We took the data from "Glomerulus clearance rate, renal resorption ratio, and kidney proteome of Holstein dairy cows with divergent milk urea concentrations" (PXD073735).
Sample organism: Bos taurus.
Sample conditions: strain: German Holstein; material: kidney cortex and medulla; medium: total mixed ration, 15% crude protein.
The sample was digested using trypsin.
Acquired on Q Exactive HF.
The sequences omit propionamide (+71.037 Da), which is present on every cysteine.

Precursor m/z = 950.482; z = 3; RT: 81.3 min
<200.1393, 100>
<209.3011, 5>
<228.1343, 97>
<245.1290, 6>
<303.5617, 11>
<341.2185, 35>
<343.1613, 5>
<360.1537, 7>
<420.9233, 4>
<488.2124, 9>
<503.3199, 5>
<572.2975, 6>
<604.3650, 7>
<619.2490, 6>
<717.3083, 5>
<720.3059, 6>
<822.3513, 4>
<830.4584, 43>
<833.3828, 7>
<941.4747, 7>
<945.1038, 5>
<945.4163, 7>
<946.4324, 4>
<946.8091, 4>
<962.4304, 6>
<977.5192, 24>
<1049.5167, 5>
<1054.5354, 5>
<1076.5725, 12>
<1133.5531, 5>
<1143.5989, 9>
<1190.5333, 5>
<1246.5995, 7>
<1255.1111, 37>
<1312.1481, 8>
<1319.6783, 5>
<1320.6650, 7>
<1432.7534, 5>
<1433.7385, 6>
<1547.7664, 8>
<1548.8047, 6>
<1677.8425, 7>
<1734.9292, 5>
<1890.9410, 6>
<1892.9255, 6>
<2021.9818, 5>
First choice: NIIPFDQMTIEDLNEVFPETKLDK (0.90)
Formula: C128H201N29O42S | Monoisotopic mass: 2848.4205 Da | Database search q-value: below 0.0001 | Source protein: ATP synthase peripheral stalk subunit d, mitochondrial (ATP5PD, P13620) | Measured neutral mass: 2848.424 Da
Fragment annotation:
- a2, 200.14
- b2, 228.13
- internal-PF, 245.13
- b3, 341.22
- internal-DLN, 343.16
- internal-PFD, 360.15
- internal-PFDQ, 488.21
- y4, 503.32
- y5, 604.37
- internal-PFDQM, 619.25
- y7, 830.46
- y8, 977.52
- y21-NH3++, 1246.60
- y21++, 1255.11
- y11, 1319.68
- y12, 1432.75
- y13, 1547.77
- y16, 1890.94
- y17, 2021.98